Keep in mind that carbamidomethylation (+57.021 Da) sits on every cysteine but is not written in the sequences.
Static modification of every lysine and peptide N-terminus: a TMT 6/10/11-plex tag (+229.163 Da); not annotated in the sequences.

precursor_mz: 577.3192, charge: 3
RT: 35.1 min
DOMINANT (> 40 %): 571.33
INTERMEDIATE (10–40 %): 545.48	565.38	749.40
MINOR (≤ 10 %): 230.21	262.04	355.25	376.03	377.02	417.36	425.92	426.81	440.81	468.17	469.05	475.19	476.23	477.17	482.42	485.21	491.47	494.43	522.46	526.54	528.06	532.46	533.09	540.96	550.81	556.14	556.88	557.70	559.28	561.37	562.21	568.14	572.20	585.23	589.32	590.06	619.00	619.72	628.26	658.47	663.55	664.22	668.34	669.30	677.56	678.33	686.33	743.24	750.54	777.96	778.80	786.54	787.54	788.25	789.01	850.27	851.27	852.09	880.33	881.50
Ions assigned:
  376.03 y1 +K
  475.19 y2 +V
  589.32 y3 +N
  749.40 y4 +C
  850.27 y5 +T
  528.06 b3 +GQL
  743.24 b6 +GTG
  880.33 b7 +H
  440.81 b7++
  491.47 b8++ +T
  628.26 b10++ +CN
  377.02 y1 M+1
  750.54 y4 M+1
  851.27 y5 M+1
  881.50 b7 M+1
Proposed peptides:
  GQLGTGHTCNVK 0.99
Calculated monoisotopic mass: 1728.9347 Da
Precursor error: +0.6 ppm
Share of listed intensity explained: 23%
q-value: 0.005
Observed mass: 1728.936 Da

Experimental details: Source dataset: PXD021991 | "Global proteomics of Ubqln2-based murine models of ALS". Species in the dataset: Homo sapiens and Mus musculus. Conditions of this sample: material: hippocampus; tmt channels: Ubqln2 knockout and wild type littermates mixed; method: TMT10-plex SPS-MS3, Orbitrap Fusion; fraction: 8. Enzyme: trypsin. Acquired with CID fragmentation. Fragment tolerance: 0.5 m/z.